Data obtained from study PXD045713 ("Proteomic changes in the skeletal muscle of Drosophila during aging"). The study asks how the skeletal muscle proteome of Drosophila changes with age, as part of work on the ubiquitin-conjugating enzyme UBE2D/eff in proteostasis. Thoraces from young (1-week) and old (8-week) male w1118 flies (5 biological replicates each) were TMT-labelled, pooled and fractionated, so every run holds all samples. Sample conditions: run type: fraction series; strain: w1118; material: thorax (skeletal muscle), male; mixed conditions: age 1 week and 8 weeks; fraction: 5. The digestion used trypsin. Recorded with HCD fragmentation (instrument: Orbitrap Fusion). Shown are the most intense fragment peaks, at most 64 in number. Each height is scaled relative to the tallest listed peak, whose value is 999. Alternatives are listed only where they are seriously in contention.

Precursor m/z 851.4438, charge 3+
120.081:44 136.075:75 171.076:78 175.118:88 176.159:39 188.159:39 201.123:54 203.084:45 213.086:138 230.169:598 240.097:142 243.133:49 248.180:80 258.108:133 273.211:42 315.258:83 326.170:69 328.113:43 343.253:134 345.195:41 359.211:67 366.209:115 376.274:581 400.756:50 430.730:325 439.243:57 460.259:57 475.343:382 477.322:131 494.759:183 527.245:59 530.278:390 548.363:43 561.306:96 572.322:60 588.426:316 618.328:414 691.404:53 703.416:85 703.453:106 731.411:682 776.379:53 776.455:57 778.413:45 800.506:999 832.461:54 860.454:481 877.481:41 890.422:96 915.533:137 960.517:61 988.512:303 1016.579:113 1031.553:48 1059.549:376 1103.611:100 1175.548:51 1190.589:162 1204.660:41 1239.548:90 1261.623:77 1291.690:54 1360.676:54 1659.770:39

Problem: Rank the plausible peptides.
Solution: [TMT6plex]-ETTGLEQAMASTSTDPDIVK[TMT6plex] (firm, 99%)

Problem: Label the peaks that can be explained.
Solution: 203.084 is int(AM), 213.086 is int(DP), 230.169 is cleaved tag, 240.097 is int(EQ-18), 243.133 is int(LE), 258.108 is int(EQ), 326.170 is int(PDI), 328.113 is int(DPD), 359.211 is b1, 376.274 is y1, 400.756 is y5^2, 460.259 is b2, 475.343 is y2, 561.306 is b3, 588.426 is y3, 618.328 is b4, 703.416 is a5, 703.453 is y4, 731.411 is b5, 800.506 is y5, 832.461 is a6, 860.454 is b6, 915.533 is y6, 960.517 is a7, 988.512 is b7, 1016.579 is y7, 1031.553 is a8, 1059.549 is b8, 1103.611 is y8, 1190.589 is b9, 1204.660 is y9, 1261.623 is b10, 1291.690 is y10

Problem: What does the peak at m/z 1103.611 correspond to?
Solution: That's y8 at m/z 1103.611, in other words the last 8 residues (STDPDIVK), charge 1+.